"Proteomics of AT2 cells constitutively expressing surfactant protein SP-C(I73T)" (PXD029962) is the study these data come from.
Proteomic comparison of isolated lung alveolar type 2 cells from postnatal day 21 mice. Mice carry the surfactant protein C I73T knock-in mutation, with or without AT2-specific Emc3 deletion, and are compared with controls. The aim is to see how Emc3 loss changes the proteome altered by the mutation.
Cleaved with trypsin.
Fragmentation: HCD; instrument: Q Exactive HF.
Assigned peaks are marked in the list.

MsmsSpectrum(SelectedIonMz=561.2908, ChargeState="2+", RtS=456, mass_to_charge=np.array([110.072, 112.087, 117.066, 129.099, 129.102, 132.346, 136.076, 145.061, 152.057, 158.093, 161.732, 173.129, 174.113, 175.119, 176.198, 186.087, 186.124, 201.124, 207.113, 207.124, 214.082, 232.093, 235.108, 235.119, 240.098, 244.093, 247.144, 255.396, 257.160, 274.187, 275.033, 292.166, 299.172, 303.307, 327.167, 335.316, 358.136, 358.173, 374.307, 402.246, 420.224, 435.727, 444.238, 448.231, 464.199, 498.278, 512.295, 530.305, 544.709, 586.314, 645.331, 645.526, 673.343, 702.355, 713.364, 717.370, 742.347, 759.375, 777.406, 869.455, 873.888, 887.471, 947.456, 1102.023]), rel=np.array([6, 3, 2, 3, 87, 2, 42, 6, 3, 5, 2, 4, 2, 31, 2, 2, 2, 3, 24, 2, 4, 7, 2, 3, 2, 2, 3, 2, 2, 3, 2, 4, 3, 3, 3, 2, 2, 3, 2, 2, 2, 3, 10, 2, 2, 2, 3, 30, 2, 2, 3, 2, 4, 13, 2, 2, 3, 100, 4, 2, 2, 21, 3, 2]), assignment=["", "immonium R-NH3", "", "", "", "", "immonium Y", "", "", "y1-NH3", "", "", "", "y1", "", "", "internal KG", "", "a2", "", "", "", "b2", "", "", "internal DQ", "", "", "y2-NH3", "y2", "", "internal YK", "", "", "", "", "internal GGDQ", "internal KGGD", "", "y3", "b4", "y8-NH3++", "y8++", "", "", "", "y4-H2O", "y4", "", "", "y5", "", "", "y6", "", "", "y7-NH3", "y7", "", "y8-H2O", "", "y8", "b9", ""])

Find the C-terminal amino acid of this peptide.
Arginine (R).

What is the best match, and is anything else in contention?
{"AYKGGDQQVR": 0.99}

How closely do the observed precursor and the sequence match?
We calculate m/z 561.2885, so the error is +4.0 ppm.

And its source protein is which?
Branched-chain-amino-acid aminotransferase, mitochondrial (Bcat2, O35855), residues 108 to 117; number of other genes with the same peptide: 1.

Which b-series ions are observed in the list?
b2, b4 and b9.